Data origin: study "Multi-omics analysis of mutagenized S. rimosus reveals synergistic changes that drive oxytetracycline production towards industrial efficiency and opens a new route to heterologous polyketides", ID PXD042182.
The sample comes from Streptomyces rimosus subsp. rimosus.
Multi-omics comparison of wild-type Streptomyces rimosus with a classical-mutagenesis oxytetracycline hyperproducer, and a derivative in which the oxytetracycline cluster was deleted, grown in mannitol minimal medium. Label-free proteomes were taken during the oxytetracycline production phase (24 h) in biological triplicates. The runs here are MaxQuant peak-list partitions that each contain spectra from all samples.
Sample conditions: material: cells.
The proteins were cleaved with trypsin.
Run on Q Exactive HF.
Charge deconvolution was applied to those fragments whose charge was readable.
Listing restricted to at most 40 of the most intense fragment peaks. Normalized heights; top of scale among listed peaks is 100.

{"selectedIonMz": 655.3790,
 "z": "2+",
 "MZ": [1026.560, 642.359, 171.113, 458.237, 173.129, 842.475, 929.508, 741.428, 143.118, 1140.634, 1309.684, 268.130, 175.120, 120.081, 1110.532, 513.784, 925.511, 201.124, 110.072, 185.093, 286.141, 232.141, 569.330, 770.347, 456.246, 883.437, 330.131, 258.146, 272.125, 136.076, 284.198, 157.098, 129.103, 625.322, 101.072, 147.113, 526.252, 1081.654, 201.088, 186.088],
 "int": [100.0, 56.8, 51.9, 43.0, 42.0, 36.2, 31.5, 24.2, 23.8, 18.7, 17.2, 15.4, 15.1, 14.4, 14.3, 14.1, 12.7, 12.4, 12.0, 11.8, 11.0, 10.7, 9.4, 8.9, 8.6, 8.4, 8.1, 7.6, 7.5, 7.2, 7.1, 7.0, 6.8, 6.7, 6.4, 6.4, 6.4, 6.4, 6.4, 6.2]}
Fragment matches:
* 143.118 = a2
* 157.098 = int PS-CO
* 171.113 = b2
* 173.129 = int TV-CO
* 175.120 = y1
* 185.093 = int PS
* 201.124 = int TV
* 232.141 = y2
* 268.130 = int PST-H2O
* 284.198 = b3
* 286.141 = int PST
* 456.246 = int PSTVA
* 458.237 = y4
* 513.784 = y10++
* 569.330 = b6
* 642.359 = y6
* 741.428 = y7
* 842.475 = y8
* 929.508 = y9
* 1026.560 = y10
Match: AVLPSTVALPEGR, probability 99%
Mods: none; Mass error: +2.5 ppm; Backbone bonds with an ion: 9 of 12; Protein match: Transferase (SRIMR7_32455, A0ABY3Z987)